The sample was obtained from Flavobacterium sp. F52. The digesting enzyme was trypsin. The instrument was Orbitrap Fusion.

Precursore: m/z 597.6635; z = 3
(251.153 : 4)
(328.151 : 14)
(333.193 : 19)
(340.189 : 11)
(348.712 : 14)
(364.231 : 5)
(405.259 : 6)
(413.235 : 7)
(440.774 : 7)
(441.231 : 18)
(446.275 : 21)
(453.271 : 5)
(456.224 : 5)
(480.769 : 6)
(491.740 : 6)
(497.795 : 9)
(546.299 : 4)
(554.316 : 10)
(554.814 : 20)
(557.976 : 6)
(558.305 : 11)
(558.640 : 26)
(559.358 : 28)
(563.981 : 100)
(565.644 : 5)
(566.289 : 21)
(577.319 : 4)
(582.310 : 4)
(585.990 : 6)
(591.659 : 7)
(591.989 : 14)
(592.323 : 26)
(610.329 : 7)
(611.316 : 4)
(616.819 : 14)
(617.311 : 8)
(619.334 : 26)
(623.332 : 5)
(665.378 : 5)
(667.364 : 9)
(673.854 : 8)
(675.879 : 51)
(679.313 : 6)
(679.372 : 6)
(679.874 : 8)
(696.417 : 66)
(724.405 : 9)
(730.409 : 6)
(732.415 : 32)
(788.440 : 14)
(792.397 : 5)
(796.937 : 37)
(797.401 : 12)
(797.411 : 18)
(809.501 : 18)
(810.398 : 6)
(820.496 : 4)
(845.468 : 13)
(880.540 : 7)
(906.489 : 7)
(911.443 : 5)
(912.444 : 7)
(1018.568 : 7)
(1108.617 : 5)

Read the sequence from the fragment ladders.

The precursor at m/z 597.6635, charge 3+, has a neutral mass of 1789.969 Da.

y series from the C-terminal end, starting value H2O + H+ (19.018):
y2 333.193: +314.175 = a gap that could be K + W
y3 446.275: +113.082 = L/I
y4 559.358: +113.083 = L/I
y5 696.417: +137.059 = H
y6 809.501: +113.084 = L/I
y7 880.540: +71.039 = A
y9 1108.617: +228.077 = a gap that could be M + P, or N + N
Final y -> MH+: 682.36 = a gap (residues unknown)

For the b series, read from the N-terminus and start from a proton (1.007):
b? 328.151: +327.144 = a gap (residues unknown)
b? 441.231: +113.080 = L/I
b? 554.316: +113.085 = L/I
b? 797.401: +243.085 = a gap that could be D + Q, or E + N, or G + W
b? 911.443: +114.042 = N

Joining the ladders at b 554.316 and y 1108.617: 129.05 = E
Joining the ladders at b 797.401 and y 1108.617: 114.03 = N

Putting the steps together: [gap 327.144]LLENNALHLL[gap 314.175]. This is not a full sequence. Mass does not tell L from I, so L stands for either.

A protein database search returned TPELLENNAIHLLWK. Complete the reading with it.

327.144 Da is TPE, whose residues add up to 327.143.
314.175 Da is WK, whose residues add up to 314.174.
Total: 1789.973 Da calculated, 1789.969 Da from the precursor.

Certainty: 0.99
Ions assigned:
328.151 → b3
333.193 → y2
348.712 → y5^2
364.231 → IHL internal
405.259 → y6^2
413.235 → a4
440.774 → y7^2
441.231 → b4
446.275 → y3
453.271 → PELL internal
497.795 → y8^2
546.299 → y9-NH3^2
554.316 → b5
554.814 → y9^2
559.358 → y4
563.981 → y14^3
582.310 → PELLE internal
591.659 → precursor-H2O^3
591.989 → precursor-NH3^3
592.323 → precursor-NH3^3 13C
610.329 → y10-H2O^2
616.819 → b11^2
619.334 → y10^2
667.364 → y11-NH3^2
675.879 → y11^2
696.417 → y5
732.415 → y12^2
788.440 → y13-NH3^2
796.937 → y13^2
797.401 → b7
809.501 → y6
845.468 → y14^2
880.540 → y7
911.443 → b8
1108.617 → y9